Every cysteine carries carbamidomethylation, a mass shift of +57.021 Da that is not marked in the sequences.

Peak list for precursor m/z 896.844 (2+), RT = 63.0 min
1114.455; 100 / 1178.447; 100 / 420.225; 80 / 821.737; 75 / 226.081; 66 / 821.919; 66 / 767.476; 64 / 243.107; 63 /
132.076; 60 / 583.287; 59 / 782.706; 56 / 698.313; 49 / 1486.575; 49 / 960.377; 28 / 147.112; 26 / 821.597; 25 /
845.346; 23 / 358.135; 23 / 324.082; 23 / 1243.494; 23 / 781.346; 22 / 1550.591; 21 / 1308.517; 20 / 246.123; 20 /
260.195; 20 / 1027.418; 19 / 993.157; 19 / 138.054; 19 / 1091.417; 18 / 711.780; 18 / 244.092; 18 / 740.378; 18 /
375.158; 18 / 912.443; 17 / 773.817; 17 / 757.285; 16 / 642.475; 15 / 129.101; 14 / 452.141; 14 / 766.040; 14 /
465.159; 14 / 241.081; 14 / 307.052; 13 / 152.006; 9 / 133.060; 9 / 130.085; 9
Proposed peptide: NQDQESMDM(ox)DYCIK
How sure: 99%
Other possibilities: none found
Modified residues: oxidation on M9; Elemental formula: C70H109N19O30S3; Calculated mass: 1791.6750 Da; Matched intensity: 53%; Bonds covered: 11 of 13; Precursor neutral mass: 1791.673 Da; Order not fixed by the main ion series: N1-Q2, Q4-E5
Ion assignments:
1114.455; 100 y9-CH4SO / 1178.447; 100 y9 / 420.225; 80 y3 / 821.737; 75 ? / 226.081; 66 b2-NH3 / 821.919; 66 ? / 767.476; 64 ? / 243.107; 63 b2 /
132.076; 60 ? / 583.287; 59 y4 / 782.706; 56 ? / 698.313; 49 y5 / 1486.575; 49 y12-CH4SO / 960.377; 28 y7 / 147.112; 26 y1 / 821.597; 25 ? /
845.346; 23 y6 / 358.135; 23 b3 / 324.082; 23 ? / 1243.494; 23 y10-CH4SO / 781.346; 22 y6-CH4SO / 1550.591; 21 ? / 1308.517; 20 ? / 246.123; 20 ? /
260.195; 20 y2 / 1027.418; 19 y8-CH4SO / 993.157; 19 ? / 138.054; 19 ? / 1091.417; 18 y8 / 711.780; 18 ? / 244.092; 18 ? / 740.378; 18 ? /
375.158; 18 ? / 912.443; 17 ? / 773.817; 17 ? / 757.285; 16 ? / 642.475; 15 ? / 129.101; 14 y1-H2O / 452.141; 14 ? / 766.040; 14 ? /
465.159; 14 ? / 241.081; 14 ? / 307.052; 13 ? / 152.006; 9 ? / 133.060; 9 ? / 130.085; 9 y1-NH3

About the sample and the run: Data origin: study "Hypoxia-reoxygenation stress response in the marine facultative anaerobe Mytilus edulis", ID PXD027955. This one is from Mytilus edulis. Experimental condition: material: digestive gland mitochondria; extract: phosphoprotein enrichment; treatment: normoxic control. The digest was prepared with trypsin. MS used: Q Exactive.